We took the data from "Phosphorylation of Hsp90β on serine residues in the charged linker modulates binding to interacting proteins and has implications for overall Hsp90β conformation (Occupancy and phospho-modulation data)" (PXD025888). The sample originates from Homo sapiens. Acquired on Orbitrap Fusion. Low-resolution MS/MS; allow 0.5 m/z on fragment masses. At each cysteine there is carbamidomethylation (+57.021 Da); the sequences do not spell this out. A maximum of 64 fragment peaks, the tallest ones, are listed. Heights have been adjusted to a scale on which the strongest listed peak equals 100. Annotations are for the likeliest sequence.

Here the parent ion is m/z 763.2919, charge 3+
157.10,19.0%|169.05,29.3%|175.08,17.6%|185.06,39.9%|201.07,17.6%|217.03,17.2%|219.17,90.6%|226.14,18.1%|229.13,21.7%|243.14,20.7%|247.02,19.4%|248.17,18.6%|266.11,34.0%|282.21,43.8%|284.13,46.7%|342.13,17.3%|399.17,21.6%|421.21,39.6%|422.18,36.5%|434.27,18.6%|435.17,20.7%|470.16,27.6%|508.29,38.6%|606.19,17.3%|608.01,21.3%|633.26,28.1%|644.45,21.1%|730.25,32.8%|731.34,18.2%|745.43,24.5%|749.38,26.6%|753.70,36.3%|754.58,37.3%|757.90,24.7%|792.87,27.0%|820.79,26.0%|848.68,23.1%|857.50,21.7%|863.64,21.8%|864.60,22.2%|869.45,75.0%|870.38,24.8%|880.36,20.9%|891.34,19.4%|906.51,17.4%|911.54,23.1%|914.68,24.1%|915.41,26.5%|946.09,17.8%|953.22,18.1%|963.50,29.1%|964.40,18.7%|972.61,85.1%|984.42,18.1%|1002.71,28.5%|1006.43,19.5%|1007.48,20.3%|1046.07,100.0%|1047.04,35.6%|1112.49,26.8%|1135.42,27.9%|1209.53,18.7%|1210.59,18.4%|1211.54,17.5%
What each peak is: a2 219.17, b2-H2O 229.13, b2 247.02, y2 284.13, y3 399.17, y4 470.16, b5 606.19, y5 633.26, y13-H3PO4++ 792.87, y14-H3PO4++ 857.50, y7 891.34, y14++ 906.51, y16-H3PO4++ 972.61, b16++ 1002.71, y8 1006.43, y17-H3PO4++ 1046.07, y9 1135.42
ID: VFDDES[+79.9663]DEK[+8.0142]EDEEYADEK[+8.0142], probability 99%
Chemical formula: C79[13C]12H131N16[15N]4O46P
Calculated mass: 2286.8548 Da
Mass error: -0.4 ppm
Bonds covered: 10 of 17
From protein: 17S U2 SnRNP complex component HTATSF1 (HTATSF1, O43719)
Residues: 637-654
Precursor neutral mass: 2286.854 Da